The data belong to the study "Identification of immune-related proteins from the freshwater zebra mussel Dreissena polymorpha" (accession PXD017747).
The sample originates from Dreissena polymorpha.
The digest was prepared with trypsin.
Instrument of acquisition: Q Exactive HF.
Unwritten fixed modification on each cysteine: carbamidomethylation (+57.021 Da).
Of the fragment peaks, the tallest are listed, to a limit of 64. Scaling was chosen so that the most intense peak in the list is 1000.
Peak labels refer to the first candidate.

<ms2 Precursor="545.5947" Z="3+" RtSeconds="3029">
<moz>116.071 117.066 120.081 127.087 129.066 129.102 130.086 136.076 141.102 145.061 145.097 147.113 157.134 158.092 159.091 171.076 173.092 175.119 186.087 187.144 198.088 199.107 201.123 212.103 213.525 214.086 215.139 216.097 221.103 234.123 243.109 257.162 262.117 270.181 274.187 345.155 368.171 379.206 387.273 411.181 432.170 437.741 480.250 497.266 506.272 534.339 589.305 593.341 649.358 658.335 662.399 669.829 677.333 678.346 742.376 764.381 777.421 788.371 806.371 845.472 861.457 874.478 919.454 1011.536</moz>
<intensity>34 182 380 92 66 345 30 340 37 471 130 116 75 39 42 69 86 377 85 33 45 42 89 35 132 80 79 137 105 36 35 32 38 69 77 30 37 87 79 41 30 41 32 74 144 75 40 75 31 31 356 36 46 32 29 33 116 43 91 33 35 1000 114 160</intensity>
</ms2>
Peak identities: 117.07 a(2); 120.08 Imm-F; 129.07 int GA; 145.06 b(2); 158.09 y(1)-17; 175.12 y(1); 186.09 int AN; 198.09 b(3)-18; 216.10 b(3); 234.12 int NF-28; 243.11 int GAN; 257.16 y(2)-17; 262.12 int NF; 274.19 y(2); 387.27 y(3); 432.17 int FM[Oxidation]H; 437.74 y(8)^2+; 497.27 y(9)-18^2+; 506.27 y(9)^2+; 534.34 y(4); 662.40 y(6); 777.42 y(7); 874.48 y(8); 1011.54 y(9)
Likeliest peptide: SGANFM[Oxidation]HPDGAFLVR [99%]
Mods: oxidation on M6 | Intensity explained: 58% | Backbone bonds with an ion: 10 of 14 | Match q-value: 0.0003 | Source protein: Growth factor receptor-bound protein 2 (DPMN_030915, A0A9D4RHJ1)